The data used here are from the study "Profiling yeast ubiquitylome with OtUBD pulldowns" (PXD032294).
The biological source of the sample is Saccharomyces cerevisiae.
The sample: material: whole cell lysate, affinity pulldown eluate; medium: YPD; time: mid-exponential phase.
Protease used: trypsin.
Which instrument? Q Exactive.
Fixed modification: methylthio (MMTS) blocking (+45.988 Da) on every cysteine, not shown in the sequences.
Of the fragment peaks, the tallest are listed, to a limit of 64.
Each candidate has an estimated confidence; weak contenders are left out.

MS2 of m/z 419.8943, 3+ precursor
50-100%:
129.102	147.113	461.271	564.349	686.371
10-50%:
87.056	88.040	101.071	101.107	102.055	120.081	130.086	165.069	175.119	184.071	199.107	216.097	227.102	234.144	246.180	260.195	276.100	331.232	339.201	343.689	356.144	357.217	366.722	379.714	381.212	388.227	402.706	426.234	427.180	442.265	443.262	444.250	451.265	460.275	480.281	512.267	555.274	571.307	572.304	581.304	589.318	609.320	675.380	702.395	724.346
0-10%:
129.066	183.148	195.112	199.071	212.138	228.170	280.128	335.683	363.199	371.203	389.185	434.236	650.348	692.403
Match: KVESQPEEALK
P(correct): 0.99
Other possibilities: none in contention
PTMs: none; Monoisotopic mass: 1256.6612 Da; Mass error: -0.1 ppm; Matched intensity: 47%; Bond coverage: 9 of 10; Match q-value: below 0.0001; Order not fixed by the main ion series: K1-V2
Explained peaks: 101.071 is immonium Q, 101.107 is a1, 102.055 is immonium E, 129.102 is y1-H2O, 130.086 is y1-NH3, 147.113 is y1, 228.170 is b2, 260.195 is y2, 331.232 is y3, 339.201 is b3-H2O, 343.689 is y6(2+), 356.144 is int. PEE, 357.217 is b3, 426.234 is b4-H2O, 427.180 is int. PEEA, 442.265 is y4-H2O, 444.250 is b4, 460.275 is y4, 555.274 is b5-NH3, 571.307 is y5-H2O, 572.304 is b5, 589.318 is y5, 686.371 is y6
Another precursor seems to contribute: NDEVFSK [z=2] - 234.144 is y2, 381.212 is y3, 480.281 is y4, 609.320 is y5, 724.346 is y6